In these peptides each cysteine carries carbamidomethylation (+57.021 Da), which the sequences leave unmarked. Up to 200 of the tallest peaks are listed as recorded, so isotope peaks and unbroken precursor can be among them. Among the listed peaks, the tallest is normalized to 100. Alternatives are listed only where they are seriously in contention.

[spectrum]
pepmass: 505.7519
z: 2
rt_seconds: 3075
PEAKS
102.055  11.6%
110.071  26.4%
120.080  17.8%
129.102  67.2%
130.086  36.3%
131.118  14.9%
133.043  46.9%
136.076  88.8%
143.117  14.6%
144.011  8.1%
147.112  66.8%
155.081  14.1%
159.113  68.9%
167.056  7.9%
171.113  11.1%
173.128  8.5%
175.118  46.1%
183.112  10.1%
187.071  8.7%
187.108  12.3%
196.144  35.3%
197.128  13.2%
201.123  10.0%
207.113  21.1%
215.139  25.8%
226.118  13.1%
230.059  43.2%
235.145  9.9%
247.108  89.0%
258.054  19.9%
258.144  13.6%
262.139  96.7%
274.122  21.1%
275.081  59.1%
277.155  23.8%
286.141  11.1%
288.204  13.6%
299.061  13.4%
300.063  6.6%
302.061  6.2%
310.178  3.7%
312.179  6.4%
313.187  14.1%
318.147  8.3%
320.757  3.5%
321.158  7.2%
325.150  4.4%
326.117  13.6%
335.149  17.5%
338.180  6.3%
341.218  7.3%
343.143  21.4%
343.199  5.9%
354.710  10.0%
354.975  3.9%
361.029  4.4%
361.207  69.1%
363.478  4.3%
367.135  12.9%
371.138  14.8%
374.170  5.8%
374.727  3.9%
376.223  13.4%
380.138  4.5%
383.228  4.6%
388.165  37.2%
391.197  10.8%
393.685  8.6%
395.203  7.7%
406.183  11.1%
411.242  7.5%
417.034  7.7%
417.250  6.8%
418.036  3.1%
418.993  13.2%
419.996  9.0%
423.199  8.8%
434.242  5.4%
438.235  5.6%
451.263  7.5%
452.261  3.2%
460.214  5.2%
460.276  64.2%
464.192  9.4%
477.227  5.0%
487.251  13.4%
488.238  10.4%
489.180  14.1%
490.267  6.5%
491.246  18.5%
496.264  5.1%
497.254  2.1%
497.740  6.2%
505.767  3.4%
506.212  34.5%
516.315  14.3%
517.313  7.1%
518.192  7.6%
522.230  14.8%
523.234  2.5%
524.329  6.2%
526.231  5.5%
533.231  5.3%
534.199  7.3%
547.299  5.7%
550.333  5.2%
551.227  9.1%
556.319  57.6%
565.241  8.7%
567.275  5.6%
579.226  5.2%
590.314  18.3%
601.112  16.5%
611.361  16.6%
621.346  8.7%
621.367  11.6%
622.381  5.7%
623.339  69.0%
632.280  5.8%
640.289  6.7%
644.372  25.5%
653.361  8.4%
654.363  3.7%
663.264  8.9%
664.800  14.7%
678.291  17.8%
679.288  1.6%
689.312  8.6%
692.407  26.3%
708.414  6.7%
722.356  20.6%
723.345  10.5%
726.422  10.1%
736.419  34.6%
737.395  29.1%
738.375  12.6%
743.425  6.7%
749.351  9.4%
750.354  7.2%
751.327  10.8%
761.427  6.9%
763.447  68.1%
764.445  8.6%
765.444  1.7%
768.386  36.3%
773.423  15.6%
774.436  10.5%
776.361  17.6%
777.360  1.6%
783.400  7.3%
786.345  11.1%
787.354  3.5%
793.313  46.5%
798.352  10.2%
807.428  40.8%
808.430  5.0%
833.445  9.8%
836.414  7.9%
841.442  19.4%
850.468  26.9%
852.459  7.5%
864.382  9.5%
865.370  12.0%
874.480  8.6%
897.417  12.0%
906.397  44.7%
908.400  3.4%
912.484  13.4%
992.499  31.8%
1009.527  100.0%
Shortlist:
1. CNLYVVDK, probability 99%
Chemical formula: C44H71N11O14S; Theoretical neutral mass: 1009.4903 Da; Mass error: -1.0 ppm; Share of listed intensity explained: 30%; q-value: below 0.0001; Protein: Phosphodiesterase (g.31097, A0A1B6GPX3)
Identified fragments: 129.102 = y1-H2O | 130.086 = y1-NH3 | 133.043 = a1 | 136.076 = immonium Y | 147.112 = y1 | 258.054 = b2-NH3 | 262.139 = y2 | 275.081 = b2 | 343.199 = y3-H2O | 361.207 = y3 | 371.138 = b3-NH3 | 376.223 = int. LYV | 388.165 = b3 | 391.197 = int. NLY | 460.276 = y4 | 490.267 = int. NLYV | 523.234 = a4 | 534.199 = b4-NH3 | 551.227 = b4 | 623.339 = y5 | 632.280 = b5-H2O | 736.419 = y6 | 833.445 = y7-NH3 | 850.468 = y7 | 864.382 = b7

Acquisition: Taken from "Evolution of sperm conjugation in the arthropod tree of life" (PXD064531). Recorded for this sample: organism: Cuerna striata; material: spermatostyles (pooled from several males); extract: SDS-PAGE gel slice, in-gel tryptic digest; fraction: gel slice 2. Cleavage enzyme: trypsin. What were the spectra measured on? Orbitrap Fusion Lumos.